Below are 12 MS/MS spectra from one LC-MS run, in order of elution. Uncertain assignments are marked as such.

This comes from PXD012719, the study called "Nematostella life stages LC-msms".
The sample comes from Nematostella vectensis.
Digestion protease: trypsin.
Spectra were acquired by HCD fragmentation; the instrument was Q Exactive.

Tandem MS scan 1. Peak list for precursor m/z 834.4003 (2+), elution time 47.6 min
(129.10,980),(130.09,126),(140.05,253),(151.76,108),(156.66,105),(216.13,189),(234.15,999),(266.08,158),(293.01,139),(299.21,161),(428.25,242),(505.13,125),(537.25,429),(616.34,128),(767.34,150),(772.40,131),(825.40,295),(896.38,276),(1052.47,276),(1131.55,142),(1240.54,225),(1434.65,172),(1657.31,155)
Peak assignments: 234.15 y2 +SK, 537.25 y5 +STD, 767.34 y7 +TE, 896.38 y8 +E, 1052.47 y10 +GV, 1240.54 y12 +ST, 299.21 b3 +KGI, 428.25 b4 +E, 616.34 b6 +ST, 1131.55 b11, 1434.65 b14 +STD, 129.10 y1-H2O, 130.09 y1-NH3, 216.13 y2-H2O, 825.40 p-H2O++
Match: KGIESTGVETESTDSK 90%
Monoisotopic mass: 1666.7897 Da
Cleavages seen: 7 of 15

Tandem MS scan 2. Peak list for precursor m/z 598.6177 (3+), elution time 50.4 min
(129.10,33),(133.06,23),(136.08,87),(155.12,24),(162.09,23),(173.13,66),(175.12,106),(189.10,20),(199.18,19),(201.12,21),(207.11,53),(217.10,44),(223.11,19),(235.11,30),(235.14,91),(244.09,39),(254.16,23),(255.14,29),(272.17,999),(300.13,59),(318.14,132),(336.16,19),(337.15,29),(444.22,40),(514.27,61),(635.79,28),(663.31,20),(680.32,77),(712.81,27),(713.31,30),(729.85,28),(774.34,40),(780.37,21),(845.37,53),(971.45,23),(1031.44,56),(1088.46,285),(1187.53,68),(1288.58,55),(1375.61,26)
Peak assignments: 175.12 y1 +R, 272.17 y2 +P, 729.85 y14++, 780.37 y15++ +T, 235.11 b2 +SF, 336.16 b3 +T, 254.16 y2-H2O, 255.14 y2-NH3, 217.10 b2-H2O, 318.14 b3-H2O, 207.11 a2, 173.13 internal SL-CO, 201.12 internal SL, 136.08 imm. Y
Match: SFTTGSSSSLGYYSPPR 90%
Monoisotopic mass: 1792.8268 Da
Cleavages seen: 4 of 16

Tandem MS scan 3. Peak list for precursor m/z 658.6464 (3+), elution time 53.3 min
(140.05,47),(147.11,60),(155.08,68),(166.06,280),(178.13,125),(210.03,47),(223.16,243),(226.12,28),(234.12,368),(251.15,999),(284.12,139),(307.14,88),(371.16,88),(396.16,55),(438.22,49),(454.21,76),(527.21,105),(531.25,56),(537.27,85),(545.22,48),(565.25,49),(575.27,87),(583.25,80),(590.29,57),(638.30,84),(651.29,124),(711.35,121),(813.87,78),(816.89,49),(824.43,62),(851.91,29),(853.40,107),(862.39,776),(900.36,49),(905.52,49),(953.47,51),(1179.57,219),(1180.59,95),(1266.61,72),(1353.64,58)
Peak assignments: 147.11 y1 +K, 307.14 y2 +C(cam), 454.21 y3 +F, 583.25 y4 +E, 711.35 y5 +K, 824.43 y6 +I, 953.47 y7 +E, 1179.57 y9 +PE, 590.29 y9++, 1266.61 y10 +S, 1353.64 y11 +S, 813.87 y14++ +GES, 862.39 y15++ +P, 575.27 y15+++, 251.15 b2 +LH, 565.25 y4-H2O, 853.40 y15-H2O++, 223.16 a2, 155.08 internal PG, 284.12 internal PGE, 371.16 internal PGES, 545.22 internal PGESSS
Match: LHPGESSSPEEIKEFC(cam)K 99%
Monoisotopic mass: 1972.9200 Da
Cleavages seen: 12 of 16

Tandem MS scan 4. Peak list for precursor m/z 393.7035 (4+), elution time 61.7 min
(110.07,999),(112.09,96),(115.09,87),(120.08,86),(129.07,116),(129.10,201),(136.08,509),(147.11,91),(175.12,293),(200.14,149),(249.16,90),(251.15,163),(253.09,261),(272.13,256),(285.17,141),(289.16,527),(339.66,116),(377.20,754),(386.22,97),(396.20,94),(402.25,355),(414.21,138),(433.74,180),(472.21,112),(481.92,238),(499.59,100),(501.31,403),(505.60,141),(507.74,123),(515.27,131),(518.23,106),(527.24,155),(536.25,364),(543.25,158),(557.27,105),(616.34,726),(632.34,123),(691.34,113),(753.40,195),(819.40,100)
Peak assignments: 175.12 y1 +R, 289.16 y2 +N, 402.25 y3 +L, 501.31 y4 +V, 616.34 y5 +D, 753.40 y6 +H, 377.20 y6++, 433.74 y7++ +L, 481.92 y11+++, 505.60 y12+++ +A, 129.07 b2 +GA, 285.17 b3 +R, 414.21 b4 +E, 543.25 b5 +E, 819.40 b7 +YL, 536.25 b9++ +HD, 396.20 b4-H2O, 527.24 b9-H2O++, 386.22 a4, 251.15 internal LH, 253.09 internal HD, 110.07 imm. H, 112.09 imm. R-NH3, 136.08 imm. Y
Match: GAREEYLHDVLNR 99%
Monoisotopic mass: 1570.7852 Da
Cleavages seen: 12 of 12

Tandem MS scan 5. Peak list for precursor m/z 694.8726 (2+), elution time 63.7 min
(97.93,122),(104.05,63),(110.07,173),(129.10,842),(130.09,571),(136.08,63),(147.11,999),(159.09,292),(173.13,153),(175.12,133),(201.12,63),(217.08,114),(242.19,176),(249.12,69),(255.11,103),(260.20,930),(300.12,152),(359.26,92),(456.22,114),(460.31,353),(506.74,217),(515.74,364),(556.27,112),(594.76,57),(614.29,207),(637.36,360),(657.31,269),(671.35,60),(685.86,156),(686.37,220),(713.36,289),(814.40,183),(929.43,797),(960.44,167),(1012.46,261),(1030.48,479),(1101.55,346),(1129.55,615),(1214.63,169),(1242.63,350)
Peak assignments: 147.11 y1 +K, 260.20 y2 +L, 359.26 y3 +V, 460.31 y4 +T, 637.36 y11++, 614.29 b5, 713.36 b6 +V, 814.40 b7 +T, 929.43 b8 +D, 1030.48 b9 +T, 515.74 b9++, 1129.55 b10 +V, 1242.63 b11 +L, 129.10 y1-H2O, 130.09 y1-NH3, 242.19 y2-H2O, 255.11 b2-NH3, 456.22 b8-H2O++, 1012.46 b9-H2O, 506.74 b9-H2O++, 556.27 b10-H2O++, 1101.55 a10, 1214.63 a11, 173.13 internal VT-CO, 201.12 internal VT, 217.08 internal TD
Match: DRVNEVTDTVLK 99%
Monoisotopic mass: 1387.7307 Da
Cleavages seen: 8 of 11

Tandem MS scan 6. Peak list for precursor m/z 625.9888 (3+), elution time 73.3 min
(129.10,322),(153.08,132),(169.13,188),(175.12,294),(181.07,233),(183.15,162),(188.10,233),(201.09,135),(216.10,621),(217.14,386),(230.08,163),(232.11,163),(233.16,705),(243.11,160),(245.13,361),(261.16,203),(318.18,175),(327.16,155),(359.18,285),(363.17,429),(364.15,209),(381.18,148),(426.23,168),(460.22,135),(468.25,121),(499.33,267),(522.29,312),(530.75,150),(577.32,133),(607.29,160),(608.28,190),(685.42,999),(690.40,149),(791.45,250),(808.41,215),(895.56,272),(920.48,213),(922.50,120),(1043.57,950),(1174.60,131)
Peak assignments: 175.12 y1 +R, 499.33 y4 +PVK, 1043.57 y9, 522.29 y9++, 1174.60 y10 +M, 808.41 y16++, 261.16 b2 +FL, 318.18 b3 +G, 233.16 a2, 243.11 internal AGN
Match: FLGAAGNAMPTSC(cam)VPVKR 90%
Monoisotopic mass: 1874.9495 Da
Cleavages seen: 6 of 17

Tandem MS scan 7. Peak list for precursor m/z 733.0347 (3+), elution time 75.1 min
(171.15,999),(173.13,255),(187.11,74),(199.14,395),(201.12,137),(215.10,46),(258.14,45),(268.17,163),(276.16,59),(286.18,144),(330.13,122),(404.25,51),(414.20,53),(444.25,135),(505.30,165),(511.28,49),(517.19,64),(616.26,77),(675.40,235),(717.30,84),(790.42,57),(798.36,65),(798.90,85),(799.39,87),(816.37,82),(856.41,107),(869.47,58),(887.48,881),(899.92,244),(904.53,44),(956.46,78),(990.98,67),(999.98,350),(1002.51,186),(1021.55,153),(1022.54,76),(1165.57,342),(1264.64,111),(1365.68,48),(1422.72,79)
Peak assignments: 276.16 y2 +EK, 404.25 y3 +K, 505.30 y4 +T, 675.40 y6 +GI, 887.48 y8 +PD, 444.25 y8++, 1002.51 y9 +D, 1165.57 y10 +Y, 1264.64 y11 +V, 1365.68 y12 +T, 1422.72 y13 +G, 798.90 y15++ +SS, 856.41 y16++ +D, 899.92 y17++ +S, 956.46 y18++ +L, 999.98 y19++ +S, 199.14 b2 +VV, 286.18 b3 +S, 258.14 y2-H2O, 869.47 y8-H2O, 990.98 y19-H2O++, 268.17 b3-H2O, 171.15 a2, 173.13 internal SL-CO, 187.11 internal VS, 201.12 internal SL
Match: VVSLSDSSGTVYDPDGITKEK 99%
Monoisotopic mass: 2196.0798 Da
Cleavages seen: 15 of 20

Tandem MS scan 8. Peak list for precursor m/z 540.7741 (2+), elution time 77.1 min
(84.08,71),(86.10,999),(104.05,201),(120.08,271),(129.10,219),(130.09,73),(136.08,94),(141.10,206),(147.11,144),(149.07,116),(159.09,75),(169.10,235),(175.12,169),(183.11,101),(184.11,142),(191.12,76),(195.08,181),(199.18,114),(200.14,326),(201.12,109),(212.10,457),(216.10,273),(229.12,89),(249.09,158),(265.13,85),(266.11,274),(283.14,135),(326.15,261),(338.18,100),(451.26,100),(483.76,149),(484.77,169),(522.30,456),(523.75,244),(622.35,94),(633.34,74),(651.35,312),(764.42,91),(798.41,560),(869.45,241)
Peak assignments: 175.12 y1 +R, 338.18 y2 +Y, 451.26 y3 +L, 522.30 y4 +A, 651.35 y5 +E, 798.41 y6 +F, 869.45 y7 +A, 483.76 y8++ +P, 212.10 b2 +NP, 283.14 b3 +A, 633.34 y5-H2O, 195.08 b2-NH3, 265.13 b3-H2O, 266.11 b3-NH3, 184.11 a2, 141.10 internal PA-CO, 169.10 internal PA, 86.10 imm. L/I, 120.08 imm. F, 136.08 imm. Y
Match: NPAFEALYR 90%
Monoisotopic mass: 1079.5400 Da
Cleavages seen: 8 of 8

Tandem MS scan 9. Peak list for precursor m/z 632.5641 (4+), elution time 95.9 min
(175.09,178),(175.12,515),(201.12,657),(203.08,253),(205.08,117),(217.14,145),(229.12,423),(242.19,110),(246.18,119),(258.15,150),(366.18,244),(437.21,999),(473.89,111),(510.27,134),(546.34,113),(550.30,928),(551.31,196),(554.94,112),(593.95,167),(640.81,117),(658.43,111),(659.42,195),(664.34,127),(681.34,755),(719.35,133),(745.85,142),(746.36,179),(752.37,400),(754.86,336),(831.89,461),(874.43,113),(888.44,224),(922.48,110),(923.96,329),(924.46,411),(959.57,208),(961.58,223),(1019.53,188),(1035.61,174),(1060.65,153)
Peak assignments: 175.12 y1 +R, 550.30 y4 +LFD, 681.34 y5 +M, 752.37 y6 +A, 922.48 y8 +GL, 1019.53 y9 +P, 510.27 y9++, 229.12 b2 +DL, 366.18 b3 +H, 437.21 b4 +A, 664.34 b6 +NI, 719.35 b12++, 754.86 b13++ +A, 831.89 b15++ +PG, 554.94 b15+++, 888.44 b16++ +L, 923.96 b17++ +A, 745.85 b13-H2O++, 201.12 a2, 175.09 internal AM-CO, 203.08 internal AM, 242.19 internal IK, 258.15 internal KE, 746.36 b13-H2O++ 13C, 924.46 b17++ 13C
Match: DLHANIKEEYHSAPGLAMLFDR 99%
Monoisotopic mass: 2526.2325 Da
Cleavages seen: 12 of 21

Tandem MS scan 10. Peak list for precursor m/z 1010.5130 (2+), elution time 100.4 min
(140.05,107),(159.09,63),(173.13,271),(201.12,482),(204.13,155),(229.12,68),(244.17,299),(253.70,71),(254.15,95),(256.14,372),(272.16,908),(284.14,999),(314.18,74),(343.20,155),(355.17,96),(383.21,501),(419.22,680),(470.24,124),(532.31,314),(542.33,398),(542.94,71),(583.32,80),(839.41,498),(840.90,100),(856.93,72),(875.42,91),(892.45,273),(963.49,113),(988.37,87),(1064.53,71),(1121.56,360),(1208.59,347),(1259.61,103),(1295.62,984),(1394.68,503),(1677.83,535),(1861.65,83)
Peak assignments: 204.13 y2 +GK, 419.22 y4 +SQ, 532.31 y5 +I, 892.45 y8 +SC(cam)I, 963.49 y9 +A, 1064.53 y10 +T, 1121.56 y11 +G, 1208.59 y12 +S, 1295.62 y13 +S, 1394.68 y14 +V, 1677.83 y16 +PW, 839.41 y16++, 201.12 b2 +SL, 272.16 b3 +A, 343.20 b4 +A, 314.18 y3-H2O, 875.42 y8-NH3, 254.15 b3-H2O, 173.13 a2, 244.17 a3, 256.14 internal PW-CO, 284.14 internal PW, 355.17 internal APW, 383.21 internal PWV, 159.09 imm. W
Match: SLAAPWVSSGTASC(cam)IISQGK 99%
Monoisotopic mass: 2019.0095 Da
Cleavages seen: 13 of 19

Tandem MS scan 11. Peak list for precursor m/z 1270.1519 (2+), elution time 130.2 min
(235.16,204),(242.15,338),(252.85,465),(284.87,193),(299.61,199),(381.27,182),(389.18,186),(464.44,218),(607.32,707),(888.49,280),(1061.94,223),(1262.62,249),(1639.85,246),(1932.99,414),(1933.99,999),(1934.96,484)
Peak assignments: 888.49 y7, 1932.99 y17, 242.15 b2 +LQ, 607.32 b5 +VEH, 1262.62 b11-NH3
Match: LQVEHPITEMTTGVDIVEQMIR 60%

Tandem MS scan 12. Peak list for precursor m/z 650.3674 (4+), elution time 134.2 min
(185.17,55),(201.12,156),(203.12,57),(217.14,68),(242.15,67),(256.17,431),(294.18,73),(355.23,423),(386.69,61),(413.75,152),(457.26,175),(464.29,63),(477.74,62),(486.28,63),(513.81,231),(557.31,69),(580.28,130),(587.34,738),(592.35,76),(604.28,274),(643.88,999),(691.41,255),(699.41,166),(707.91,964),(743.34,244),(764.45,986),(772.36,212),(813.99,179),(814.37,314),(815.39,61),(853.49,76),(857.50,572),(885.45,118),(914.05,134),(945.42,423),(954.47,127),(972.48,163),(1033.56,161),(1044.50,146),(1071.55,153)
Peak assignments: 413.75 y7++, 457.26 y8++ +S, 513.81 y9++ +L, 587.34 y10++ +F, 643.88 y11++ +L, 707.91 y12++ +Q, 764.45 y13++ +L, 813.99 y14++ +V, 857.50 y15++ +S, 914.05 y16++ +I, 604.28 b5, 772.36 b7 +PA, 386.69 b7++, 885.45 b8 +I, 972.48 b9 +S, 1071.55 b10 +V, 954.47 b9-H2O, 477.74 b9-H2O++, 201.12 internal IS, 242.15 internal LQ, 355.23 internal LQL
Match: SKDLC(cam)PAISVLQLFLSSPRPTLR 99%
Monoisotopic mass: 2597.4363 Da
Cleavages seen: 11 of 22